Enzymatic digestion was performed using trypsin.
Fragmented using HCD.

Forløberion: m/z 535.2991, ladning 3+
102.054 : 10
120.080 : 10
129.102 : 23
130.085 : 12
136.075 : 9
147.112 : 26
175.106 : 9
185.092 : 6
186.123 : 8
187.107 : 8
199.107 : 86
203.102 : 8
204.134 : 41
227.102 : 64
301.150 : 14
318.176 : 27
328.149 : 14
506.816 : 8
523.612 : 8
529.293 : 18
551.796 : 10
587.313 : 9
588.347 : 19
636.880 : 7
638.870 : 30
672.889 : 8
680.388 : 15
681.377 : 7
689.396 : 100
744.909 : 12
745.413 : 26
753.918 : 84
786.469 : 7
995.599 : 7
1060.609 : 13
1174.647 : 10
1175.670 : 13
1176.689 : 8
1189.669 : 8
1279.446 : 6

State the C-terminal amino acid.
Lysine [K].

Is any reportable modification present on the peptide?
No, nothing to report.

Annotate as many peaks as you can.
147.11	y1
204.13	y2
318.18	y3
506.82	y10^2
588.35	y11^2
638.87	y12^2
689.40	y13^2
753.92	y14^2
227.10	b2
328.15	b3
551.80	b10^2
587.31	b11^2
129.10	y1-H2O
130.09	y1-NH3
186.12	y2-H2O
187.11	y2-NH3
301.15	y3-NH3
995.60	y10-NH3
680.39	y13-H2O^2
744.91	y14-H2O^2
199.11	a2
529.29	precursor-H2O^3
175.11	int(TT-CO)
185.09	int(TT-H2O)
203.10	int(TT)
102.05	immonium E
136.08	immonium Y

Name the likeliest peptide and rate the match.
PETTYAVRLAALNGK
Confidence in the match: secure

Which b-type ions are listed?
b2, b3, b10 and b11.

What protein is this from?
Neural cell adhesion molecule 1 (NCAM1, P13591), residues 578 to 592.

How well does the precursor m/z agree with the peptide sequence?
The theoretical m/z is 535.2983, which gives an error of +1.6 ppm.

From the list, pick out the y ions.
y1, y2, y3, y10, y11, y12, y13 and y14.